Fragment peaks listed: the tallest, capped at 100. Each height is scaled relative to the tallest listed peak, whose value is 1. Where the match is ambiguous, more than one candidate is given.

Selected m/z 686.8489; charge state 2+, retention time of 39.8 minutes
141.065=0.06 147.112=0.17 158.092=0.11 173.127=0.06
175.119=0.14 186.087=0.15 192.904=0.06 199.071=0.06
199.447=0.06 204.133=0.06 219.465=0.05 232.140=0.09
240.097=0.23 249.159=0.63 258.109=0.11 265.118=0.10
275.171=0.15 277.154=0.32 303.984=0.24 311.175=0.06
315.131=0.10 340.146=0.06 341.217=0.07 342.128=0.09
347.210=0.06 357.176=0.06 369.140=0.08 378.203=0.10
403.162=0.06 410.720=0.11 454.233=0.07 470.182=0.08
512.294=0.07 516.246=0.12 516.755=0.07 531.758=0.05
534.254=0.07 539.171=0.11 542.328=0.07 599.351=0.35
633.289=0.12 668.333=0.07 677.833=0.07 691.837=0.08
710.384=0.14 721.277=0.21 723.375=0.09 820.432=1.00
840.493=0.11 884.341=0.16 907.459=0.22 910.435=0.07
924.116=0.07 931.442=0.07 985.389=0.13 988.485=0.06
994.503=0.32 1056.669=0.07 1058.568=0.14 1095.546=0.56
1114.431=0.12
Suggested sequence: NAEAM[+15.9949]LQGPGLAGK
How sure: high, 99%
Modifications: oxidation on M5
Elemental formula: C57H97N17O20S
Calculated mass: 1371.6816 Da
Precursor error: +1.2 ppm
Explained intensity: 20%
Bonds covered: 8 of 13
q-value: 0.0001
Matched peaks:
147.11 y1
158.09 a2
186.09 b2
204.13 y2
275.17 y3
315.13 b3
369.14 b4-17
542.33 y6
599.35 y7
677.83 precursor-18^2+
710.38 y8-17
840.49 y9
1058.57 y11

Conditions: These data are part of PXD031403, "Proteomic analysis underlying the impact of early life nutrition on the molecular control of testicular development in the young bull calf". The sample originates from Bos taurus. The sample: material: testes parenchyma. Proteolytic enzyme: trypsin. Setup: Q Exactive, HCD.